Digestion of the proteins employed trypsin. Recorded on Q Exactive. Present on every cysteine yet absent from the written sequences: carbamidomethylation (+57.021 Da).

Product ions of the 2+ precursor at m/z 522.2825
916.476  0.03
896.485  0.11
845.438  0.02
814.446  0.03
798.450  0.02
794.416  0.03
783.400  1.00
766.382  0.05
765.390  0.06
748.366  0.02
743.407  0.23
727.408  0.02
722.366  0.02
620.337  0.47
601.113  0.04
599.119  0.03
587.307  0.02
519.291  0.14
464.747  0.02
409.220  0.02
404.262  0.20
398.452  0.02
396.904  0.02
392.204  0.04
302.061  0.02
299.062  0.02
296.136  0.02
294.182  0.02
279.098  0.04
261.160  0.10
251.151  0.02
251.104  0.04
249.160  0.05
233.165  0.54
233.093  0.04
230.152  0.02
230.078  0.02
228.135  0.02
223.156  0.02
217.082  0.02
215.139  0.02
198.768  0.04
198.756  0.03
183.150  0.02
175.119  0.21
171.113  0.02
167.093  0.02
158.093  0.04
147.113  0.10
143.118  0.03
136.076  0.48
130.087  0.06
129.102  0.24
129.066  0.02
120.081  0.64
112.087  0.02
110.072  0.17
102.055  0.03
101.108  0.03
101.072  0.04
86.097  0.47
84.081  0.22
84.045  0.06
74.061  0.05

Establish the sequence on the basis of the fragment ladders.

The precursor, m/z 522.2825 with charge state 2+, has neutral mass 1042.550 Da.

y fragments, read from the C-terminus, starting with one water and one proton (19.018):
y1 175.119: +156.101 = R
y3 404.262: +229.143 = a gap, perhaps K + T
y4 519.291: +115.029 = D
y5 620.337: +101.046 = T
y6 783.400: +163.063 = Y
y7 896.485: +113.085 = L/I
Whole peptide (MH+) minus the last y ion: 147.07 = F

Together the steps give FLYTD[229.143 Da]R, with each open stretch written as its mass. Each L may be isoleucine.

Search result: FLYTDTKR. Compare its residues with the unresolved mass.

The gap of 229.143 is TK, calculated 229.143.
Peptide mass: 1042.545 Da (calculated).

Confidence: almost certain, 99%
Annotation: 74.06 imm. T | 84.08 imm. K-NH3 | 86.10 imm. L/I | 101.11 imm. K | 112.09 imm. R-NH3 | 120.08 imm. F | 136.08 imm. Y | 158.09 y1-NH3 | 175.12 y1 | 217.08 internal TD | 230.15 internal TK | 233.17 a2 | 261.16 b2 | 392.20 y6++ | 404.26 y3 | 519.29 y4 | 620.34 y5 | 765.39 y6-H2O | 766.38 y6-NH3 | 783.40 y6 | 896.49 y7